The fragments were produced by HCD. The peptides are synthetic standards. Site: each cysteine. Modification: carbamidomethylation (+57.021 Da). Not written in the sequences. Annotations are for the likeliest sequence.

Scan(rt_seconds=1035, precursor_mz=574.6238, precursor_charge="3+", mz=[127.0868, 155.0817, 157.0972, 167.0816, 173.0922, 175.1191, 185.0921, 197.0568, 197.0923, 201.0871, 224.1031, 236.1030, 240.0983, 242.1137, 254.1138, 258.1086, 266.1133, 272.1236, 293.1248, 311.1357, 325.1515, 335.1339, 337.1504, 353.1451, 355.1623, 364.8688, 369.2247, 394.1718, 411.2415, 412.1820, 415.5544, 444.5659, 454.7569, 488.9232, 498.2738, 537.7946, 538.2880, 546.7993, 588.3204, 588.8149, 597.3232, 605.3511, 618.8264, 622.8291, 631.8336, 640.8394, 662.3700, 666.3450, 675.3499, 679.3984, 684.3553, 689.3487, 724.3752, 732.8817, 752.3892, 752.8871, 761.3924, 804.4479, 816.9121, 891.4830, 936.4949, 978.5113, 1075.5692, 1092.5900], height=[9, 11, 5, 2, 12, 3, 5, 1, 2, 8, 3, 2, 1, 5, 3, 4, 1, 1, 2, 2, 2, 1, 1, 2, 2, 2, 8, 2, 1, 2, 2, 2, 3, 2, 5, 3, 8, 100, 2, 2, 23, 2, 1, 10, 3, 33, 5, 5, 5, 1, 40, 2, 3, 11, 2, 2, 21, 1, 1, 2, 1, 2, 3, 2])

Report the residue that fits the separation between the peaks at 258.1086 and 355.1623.
The observed gap, 97.0537, agrees with the residue mass of proline (P), 97.0528.

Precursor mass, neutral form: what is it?
Mass (neutral) 1720.850 Da, computed as (m/z − 1.00728) × 3.

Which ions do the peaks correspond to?
y1+ +R 175.12
y3+ +PP 369.22
y6+ +GPR 679.40
y8++ +AA 411.24
y9++ +S 454.76
y10++ +S 498.27
y11+ +P 1092.59
y11++ 546.80
y12++ +T 597.32
y13++ +S 640.84
y14++ +S 684.36
y15++ +P 732.88
y15+++ 488.92
y16++ +G 761.39
b2+ +AE 201.09
b3+ +G 258.11
b4+ +P 355.16
y5-NH3+ 605.35
y6-NH3+ 662.37
y8-NH3+ 804.45
y9-NH3+ 891.48
y10-NH3+ 978.51
y11-NH3+ 1075.57
y11-H2O++ 537.79
y11-NH3++ 538.29
y12-H2O++ 588.32
y12-NH3++ 588.81
y13-H2O++ 631.83
y14-H2O++ 675.35
y15-NH3++ 724.38
y16-H2O++ 752.39
y17-H2O++ 816.91
b3-H2O+ 240.10
b4-H2O+ 337.15
a2+ 173.09
internal GP-CO 127.09
internal GP 155.08
internal PS-CO 157.10
internal PS-H2O 167.08
internal PS 185.09
internal GPS-H2O 224.10
internal GPS 242.11
internal PSS-H2O 254.11
internal PSS 272.12
y16-H2O++ isotope 752.89

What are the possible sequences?
1. AEGPSSTPSSAAGPRPPR [99%]